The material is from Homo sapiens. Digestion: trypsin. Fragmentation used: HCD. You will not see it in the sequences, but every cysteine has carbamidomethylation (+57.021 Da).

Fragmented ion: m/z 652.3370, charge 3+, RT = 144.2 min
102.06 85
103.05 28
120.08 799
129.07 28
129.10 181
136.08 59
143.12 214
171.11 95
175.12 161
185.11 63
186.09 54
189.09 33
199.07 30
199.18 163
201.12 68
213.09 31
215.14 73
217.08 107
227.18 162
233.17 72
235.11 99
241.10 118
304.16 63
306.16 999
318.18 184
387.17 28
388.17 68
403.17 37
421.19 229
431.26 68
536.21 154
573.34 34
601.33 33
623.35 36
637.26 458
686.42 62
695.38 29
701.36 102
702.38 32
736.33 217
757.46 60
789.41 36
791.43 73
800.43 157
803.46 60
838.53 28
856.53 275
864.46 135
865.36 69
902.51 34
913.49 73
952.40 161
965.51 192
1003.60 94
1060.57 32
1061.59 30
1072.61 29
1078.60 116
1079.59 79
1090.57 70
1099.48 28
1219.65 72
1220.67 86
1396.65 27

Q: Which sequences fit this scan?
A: GLFIKPTVFSEVTDN[Deamidated]MR
How sure: very high
Close rivals: none close

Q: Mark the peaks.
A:
102.06  immonium E
120.08  immonium F
143.12  a2
171.11  b2
175.12  y1
189.09  internal SE-CO
199.07  internal SE-H2O
201.12  internal TV
217.08  internal SE
235.11  internal FS
306.16  y2
318.18  b3
403.17  y3-H2O
421.19  y3
431.26  b4
536.21  y4
601.33  b11-H2O++
637.26  y5
736.33  y6
757.46  b7
838.53  b8-H2O
856.53  b8
952.40  y8
1003.60  b9
1072.61  b10-H2O
1099.48  y9
1396.65  y12